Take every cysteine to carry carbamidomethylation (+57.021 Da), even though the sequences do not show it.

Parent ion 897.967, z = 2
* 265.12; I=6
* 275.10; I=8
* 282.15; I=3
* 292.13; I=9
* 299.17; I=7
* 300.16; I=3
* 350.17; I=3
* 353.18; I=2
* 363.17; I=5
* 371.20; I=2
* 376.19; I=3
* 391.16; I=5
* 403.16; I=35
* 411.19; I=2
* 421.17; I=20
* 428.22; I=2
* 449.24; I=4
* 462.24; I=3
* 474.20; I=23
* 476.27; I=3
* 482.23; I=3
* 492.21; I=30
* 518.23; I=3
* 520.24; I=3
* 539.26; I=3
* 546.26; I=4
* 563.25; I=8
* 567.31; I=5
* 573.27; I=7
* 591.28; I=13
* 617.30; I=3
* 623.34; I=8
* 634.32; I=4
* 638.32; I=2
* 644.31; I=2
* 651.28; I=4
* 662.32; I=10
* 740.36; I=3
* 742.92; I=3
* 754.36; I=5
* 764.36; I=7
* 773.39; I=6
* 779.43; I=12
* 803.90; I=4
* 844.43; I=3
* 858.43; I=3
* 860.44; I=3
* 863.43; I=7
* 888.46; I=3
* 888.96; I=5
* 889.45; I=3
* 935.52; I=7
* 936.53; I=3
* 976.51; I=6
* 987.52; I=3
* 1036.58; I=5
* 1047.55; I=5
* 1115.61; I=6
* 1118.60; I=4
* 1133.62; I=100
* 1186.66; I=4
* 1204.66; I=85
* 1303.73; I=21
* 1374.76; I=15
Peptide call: EYQAVAPTGVGVFDTLK
Assignment confidence: 0.99
Modifications: none | Formula: C82H127N19O26 | Theoretical neutral mass: 1793.9200 Da | Bonds covered: 9 of 16 | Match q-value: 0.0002 | Protein's organism: Myxococcus xanthus | Measured neutral mass: 1793.919 Da | Order not fixed by the main ion series: E1-Q3, G9-V10, G11-V12, D14-K17
Peak labels:
m/z 1133.62: y11+
m/z 1204.66: y12+
m/z 403.16: b3-H2O+
m/z 492.21: b4+
m/z 474.20: b4-H2O+
m/z 1303.73: y13+
m/z 421.17: b3+
m/z 1374.76: y14+
m/z 591.28: b5+
m/z 779.43: y7+
m/z 662.32: b6+
m/z 292.13: internal-YQ
m/z 275.10: b2-H2O+
m/z 623.34: y5+
m/z 935.52: y9+
m/z 573.27: b5-H2O+
m/z 299.17: internal-QAV
m/z 265.12: a2+
m/z 1115.61: y11-H2O+
m/z 1036.58: y10+
m/z 363.17: internal-YQA
m/z 567.31: y11++
m/z 888.96: precursor-H2O++
m/z 634.32: a6+
m/z 742.92: y15-H2O++
m/z 889.45: precursor-NH3++
m/z 476.27: y4+
m/z 462.24: internal-YQAV
m/z 644.31: b6-H2O+

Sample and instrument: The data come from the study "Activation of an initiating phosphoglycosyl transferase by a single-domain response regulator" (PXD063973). Species of origin: Myxococcus xanthus DK 1622. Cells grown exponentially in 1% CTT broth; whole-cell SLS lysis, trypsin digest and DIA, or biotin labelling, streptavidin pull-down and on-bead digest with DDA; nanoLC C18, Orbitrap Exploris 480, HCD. Protease used: trypsin. Run on Orbitrap Exploris 480, fragmented with HCD.